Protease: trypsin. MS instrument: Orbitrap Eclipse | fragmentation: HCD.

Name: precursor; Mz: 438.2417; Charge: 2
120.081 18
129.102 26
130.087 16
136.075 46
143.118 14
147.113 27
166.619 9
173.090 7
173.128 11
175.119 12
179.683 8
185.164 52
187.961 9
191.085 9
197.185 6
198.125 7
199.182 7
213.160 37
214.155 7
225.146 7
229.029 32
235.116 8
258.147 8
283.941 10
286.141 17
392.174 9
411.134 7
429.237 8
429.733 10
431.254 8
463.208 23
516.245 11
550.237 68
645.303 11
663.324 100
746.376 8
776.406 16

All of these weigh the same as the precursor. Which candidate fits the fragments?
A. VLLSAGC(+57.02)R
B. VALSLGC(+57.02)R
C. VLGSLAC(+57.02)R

(A)

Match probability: 0.99
Fragment annotation:
175.119  y1
185.164  a2
213.160  b2
392.174  y3
429.237  p-H2O++
429.733  p-NH3++
463.208  y4
550.237  y5
663.324  y6
776.406  y7